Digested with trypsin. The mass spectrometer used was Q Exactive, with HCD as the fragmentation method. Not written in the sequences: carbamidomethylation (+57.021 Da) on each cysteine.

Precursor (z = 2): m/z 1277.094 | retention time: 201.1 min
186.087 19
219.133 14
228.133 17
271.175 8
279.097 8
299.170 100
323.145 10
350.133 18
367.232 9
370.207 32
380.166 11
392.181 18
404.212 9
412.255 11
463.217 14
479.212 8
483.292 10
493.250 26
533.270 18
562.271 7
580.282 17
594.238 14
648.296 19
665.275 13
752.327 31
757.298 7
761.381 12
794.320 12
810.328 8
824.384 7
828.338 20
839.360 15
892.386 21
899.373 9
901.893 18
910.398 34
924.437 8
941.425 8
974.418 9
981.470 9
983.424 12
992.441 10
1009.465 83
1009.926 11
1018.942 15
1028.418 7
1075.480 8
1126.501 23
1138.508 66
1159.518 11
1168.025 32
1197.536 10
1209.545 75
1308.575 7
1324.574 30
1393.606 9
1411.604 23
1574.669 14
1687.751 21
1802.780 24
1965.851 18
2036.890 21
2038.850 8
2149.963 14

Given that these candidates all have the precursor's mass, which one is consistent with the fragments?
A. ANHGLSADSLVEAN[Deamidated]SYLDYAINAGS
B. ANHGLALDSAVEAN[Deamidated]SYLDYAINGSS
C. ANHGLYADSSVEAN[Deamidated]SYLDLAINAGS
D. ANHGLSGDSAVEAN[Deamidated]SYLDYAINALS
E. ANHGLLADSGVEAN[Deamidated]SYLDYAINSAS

Which one? D, ANHGLSGDSAVEAN[Deamidated]SYLDYAINALS. Matched b and y ions by option: 5 for A, 4 for B, 4 for C, 26 for D and 4 for E.

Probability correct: 99%
Interpreted peaks:
299.17 → internal-AIN
1009.47 → b(11)
1209.55 → b(13)
1138.51 → b(12)
910.40 → b(10)
1168.03 → b(23)++
370.21 → internal-AINA
752.33 → b(8)
1324.57 → b(14)
493.25 → b(5)
1802.78 → b(18)
1411.60 → b(15)
1687.75 → b(17)
2036.89 → b(20)
892.39 → b(10)-H2O
186.09 → b(2)
1965.85 → b(19)
392.18 → internal-YLD
350.13 → internal-DYA
901.89 → b(18)++
228.13 → internal-IN
580.28 → b(6)
839.36 → b(9)
1018.94 → b(20)++
463.22 → internal-LDYA
219.13 → y(2)
2149.96 → b(21)
1574.67 → b(16)
983.42 → b(19)++
412.26 → internal-INAL
380.17 → b(4)
1159.52 → b(23)-NH3++
323.15 → b(3)
992.44 → b(11)-NH3
404.21 → y(4)
981.47 → a(11)
974.42 → b(19)-H2O++
1075.48 → b(21)++
479.21 → internal-N[Deamidated]SYL
279.10 → internal-DY
562.27 → b(6)-H2O